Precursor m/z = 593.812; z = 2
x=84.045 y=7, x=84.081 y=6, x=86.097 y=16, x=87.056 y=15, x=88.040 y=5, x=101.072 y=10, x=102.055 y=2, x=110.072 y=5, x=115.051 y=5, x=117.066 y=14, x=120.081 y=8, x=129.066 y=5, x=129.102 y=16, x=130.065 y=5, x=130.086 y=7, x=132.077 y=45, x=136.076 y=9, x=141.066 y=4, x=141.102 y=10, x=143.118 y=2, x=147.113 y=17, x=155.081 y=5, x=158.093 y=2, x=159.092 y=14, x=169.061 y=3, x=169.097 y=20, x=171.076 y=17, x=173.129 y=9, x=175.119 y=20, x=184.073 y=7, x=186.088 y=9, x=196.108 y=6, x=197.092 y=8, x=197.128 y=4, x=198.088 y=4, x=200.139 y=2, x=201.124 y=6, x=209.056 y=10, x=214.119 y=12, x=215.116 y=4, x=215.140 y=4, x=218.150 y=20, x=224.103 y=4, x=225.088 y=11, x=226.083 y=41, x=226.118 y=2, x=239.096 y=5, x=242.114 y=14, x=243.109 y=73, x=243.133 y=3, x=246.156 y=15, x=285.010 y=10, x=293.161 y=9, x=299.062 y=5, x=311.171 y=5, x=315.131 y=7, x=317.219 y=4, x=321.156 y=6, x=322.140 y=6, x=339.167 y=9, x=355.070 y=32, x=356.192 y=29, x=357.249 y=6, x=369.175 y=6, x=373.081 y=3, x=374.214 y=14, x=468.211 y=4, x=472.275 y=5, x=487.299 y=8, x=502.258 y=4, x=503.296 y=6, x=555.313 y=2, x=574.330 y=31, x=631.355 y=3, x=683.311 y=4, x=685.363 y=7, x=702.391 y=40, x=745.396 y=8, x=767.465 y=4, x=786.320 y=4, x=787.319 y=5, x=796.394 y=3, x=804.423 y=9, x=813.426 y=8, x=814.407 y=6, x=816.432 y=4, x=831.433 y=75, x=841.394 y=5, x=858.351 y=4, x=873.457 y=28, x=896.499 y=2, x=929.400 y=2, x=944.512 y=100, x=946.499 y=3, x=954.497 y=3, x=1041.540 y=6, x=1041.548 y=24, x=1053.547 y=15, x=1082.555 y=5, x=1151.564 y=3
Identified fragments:
175.119	y1
246.156	y2
374.214	y3
487.299	y4
574.330	y5
702.391	y6
831.433	y7
944.512	y8
243.109	b2
356.192	b3
158.093	y1-17
685.363	y6-17
813.426	y7-18
814.407	y7-17
226.083	b2-17
339.167	b3-17
468.211	b4-17
87.056	a1
215.116	a2
173.129	internal SI-28
201.124	internal SI
215.140	internal LE-28
243.133	internal LE
84.045	immonium E-18
86.097	immonium L/I
101.072	immonium Q
102.055	immonium E
Suggested sequence: NQLEQSIQAR, confident, 99%
Chemical formula: C48H83N17O18 | Bonds covered: 8 of 9 | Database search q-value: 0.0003 | Neutral mass: 1185.609 Da | Order not shown by the fragments: N1-Q2

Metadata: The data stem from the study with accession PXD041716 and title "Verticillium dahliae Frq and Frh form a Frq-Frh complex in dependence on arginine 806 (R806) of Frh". The sample was taken from Verticillium dahliae JR2. Recorded for this sample: strain: JR2; material: mycelium; medium: simulated xylem medium; time: 2 days; extract: GFP pull-down eluate. Protease for the digest: trypsin. Analysis was carried out on Q Exactive HF. Charge deconvolution was applied to those fragments whose charge was readable.